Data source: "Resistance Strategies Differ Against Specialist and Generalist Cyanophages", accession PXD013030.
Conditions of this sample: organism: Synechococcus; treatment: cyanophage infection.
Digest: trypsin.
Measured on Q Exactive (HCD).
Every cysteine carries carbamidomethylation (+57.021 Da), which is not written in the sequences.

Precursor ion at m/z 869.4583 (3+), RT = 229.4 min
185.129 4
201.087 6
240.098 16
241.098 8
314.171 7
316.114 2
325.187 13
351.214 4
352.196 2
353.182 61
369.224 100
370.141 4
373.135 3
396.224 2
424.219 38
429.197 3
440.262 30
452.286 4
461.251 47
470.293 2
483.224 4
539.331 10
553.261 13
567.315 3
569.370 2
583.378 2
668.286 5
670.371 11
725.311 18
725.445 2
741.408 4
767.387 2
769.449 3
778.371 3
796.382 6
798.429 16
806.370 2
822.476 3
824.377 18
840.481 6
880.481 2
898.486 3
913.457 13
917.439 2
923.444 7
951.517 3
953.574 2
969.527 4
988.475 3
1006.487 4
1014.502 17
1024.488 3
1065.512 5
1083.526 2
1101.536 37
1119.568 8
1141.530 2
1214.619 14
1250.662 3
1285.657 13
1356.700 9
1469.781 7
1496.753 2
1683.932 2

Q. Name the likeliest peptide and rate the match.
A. [Gln->pyro-Glu]-QQLAEDGVVTILAAISTDGAMVAPPR
Chance of being right: 99%
Next best: none

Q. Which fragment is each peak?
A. 369.22 is y3+, 353.18 is b3+, 424.22 is b4+, 1101.54 is y11+, 440.26 is y4+, 824.38 is b8+, 725.31 is b7+, 1014.50 is y10+, 798.43 is y8+, 240.10 is b2+, 1214.62 is y12+, 325.19 is a3+, 553.26 is b5+, 913.46 is y9+, 1285.66 is y13+, 670.37 is y6+, 539.33 is y5+, 1356.70 is y14+, 1119.57 is b11-H2O+, 1469.78 is y15+, 923.44 is b9+, 314.17 is int LAE, 796.38 is a8+, 201.09 is int AE, 668.29 is b6+, 351.21 is y3-H2O+, 741.41 is y7+, 185.13 is int LA, 1006.49 is b10-H2O+, 1250.66 is b12+, 1024.49 is b10+, 373.14 is int AEDG, 429.20 is int LAED, 806.37 is b8-H2O+, 352.20 is y3-NH3+, 396.22 is a4+, 316.11 is int AED, 1083.53 is y11-H2O+

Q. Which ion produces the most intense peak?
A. The ion at m/z 369.224 is y3+, corresponding to the last 3 residues (PPR), charge 1+.

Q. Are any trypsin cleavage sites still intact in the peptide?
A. Missed sites: 0.